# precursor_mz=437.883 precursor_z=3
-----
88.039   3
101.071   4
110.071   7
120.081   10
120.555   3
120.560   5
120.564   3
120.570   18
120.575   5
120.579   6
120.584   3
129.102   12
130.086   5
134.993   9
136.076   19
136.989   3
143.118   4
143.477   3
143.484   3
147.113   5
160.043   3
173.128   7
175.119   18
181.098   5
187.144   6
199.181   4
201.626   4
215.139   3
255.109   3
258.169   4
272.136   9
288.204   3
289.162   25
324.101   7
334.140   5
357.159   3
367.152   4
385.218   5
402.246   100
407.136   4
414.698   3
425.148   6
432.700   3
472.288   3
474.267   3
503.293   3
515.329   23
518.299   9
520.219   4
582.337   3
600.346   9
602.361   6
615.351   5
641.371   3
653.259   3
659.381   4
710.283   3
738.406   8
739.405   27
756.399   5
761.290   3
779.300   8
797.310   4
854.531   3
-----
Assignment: YC(+57.02)TLN(+0.98)GSILNR
P(correct): 0.95
Molecular formula: C55H90N16O19S
Bonds covered: 8 of 10
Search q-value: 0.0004
Source protein: Chromosome condensation protein dpy-27 (dpy-27, P48996)
Location: 746-756
Precursor neutral mass: 1310.627 Da
Marked peaks: 136.076 = immonium Y, 175.119 = y1, 187.144 = internal TL-CO, 201.626 = y3++, 215.139 = internal TL, 258.169 = y4++, 272.136 = y2-NH3, 289.162 = y2, 324.101 = b2, 385.218 = y3-NH3, 402.246 = y3, 407.136 = b3-H2O, 425.148 = b3, 515.329 = y4, 520.219 = b4-H2O, 602.361 = y5, 641.371 = y6-H2O, 653.259 = b5, 659.381 = y6, 710.283 = b6, 756.399 = y7-H2O, 779.300 = b7-H2O, 797.310 = b7

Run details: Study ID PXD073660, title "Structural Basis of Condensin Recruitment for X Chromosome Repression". The specimen is from Caenorhabditis elegans. Experimental condition: treatment: BS3 cross-linking; dose: 0.5 mM BS3; extract: in-gel trypsin digest of cross-linked bands. Cleaved with trypsin. The measurements were made on Orbitrap Ascend.